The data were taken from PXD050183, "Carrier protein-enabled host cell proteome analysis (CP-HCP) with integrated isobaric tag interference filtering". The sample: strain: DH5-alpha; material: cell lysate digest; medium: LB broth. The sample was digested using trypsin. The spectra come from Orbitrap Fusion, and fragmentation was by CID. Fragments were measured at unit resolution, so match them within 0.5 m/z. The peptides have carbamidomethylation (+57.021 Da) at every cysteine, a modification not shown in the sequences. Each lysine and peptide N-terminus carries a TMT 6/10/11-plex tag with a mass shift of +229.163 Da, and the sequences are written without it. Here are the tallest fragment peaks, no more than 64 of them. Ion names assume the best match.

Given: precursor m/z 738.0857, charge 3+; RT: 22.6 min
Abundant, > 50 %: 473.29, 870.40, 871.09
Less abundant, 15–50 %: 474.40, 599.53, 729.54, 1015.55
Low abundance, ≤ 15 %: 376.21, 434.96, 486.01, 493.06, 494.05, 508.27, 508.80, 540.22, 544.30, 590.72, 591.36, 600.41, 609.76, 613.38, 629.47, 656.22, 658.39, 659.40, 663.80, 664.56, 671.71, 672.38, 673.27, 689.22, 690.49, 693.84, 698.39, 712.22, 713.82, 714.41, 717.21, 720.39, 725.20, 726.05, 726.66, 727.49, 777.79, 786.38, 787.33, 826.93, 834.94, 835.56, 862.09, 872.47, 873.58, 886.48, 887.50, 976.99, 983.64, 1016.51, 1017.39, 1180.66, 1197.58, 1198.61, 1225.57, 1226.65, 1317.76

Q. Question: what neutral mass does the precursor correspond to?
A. 2211.235 Da, where the mass equals 3 times (m/z − 1.00728).

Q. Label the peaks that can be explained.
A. 376.21 y1, 473.29 y2, 544.30 y3, 658.39 y4, 786.38 y5, 1197.58 y9, 599.53 y9^2, 663.80 y10^2, 720.39 y11^2, 672.38 b5, 886.48 b7, 1015.55 b8, 508.27 b8^2, 1225.57 b10, 613.38 b10^2, 713.82 b12^2, 834.94 b14^2, 870.40 b15^2, 1180.66 y9-17, 474.40 y2 M+1, 659.40 y4 M+1, 673.27 b5 M+1, 887.50 b7 M+1, 1016.51 b8 M+1, 1198.61 y9 M+1, 1226.65 b10 M+1

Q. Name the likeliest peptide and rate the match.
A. ANTGVTLEPINSQNAPK [0.99]

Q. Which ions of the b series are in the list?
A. b5, b7, b8, b10, b12, b14 and b15.

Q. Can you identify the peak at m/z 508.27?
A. m/z 508.27 is assigned as b8^2, that is, the first 8 residues (ANTGVTLE), charge 2+.

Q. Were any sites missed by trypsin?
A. There are none.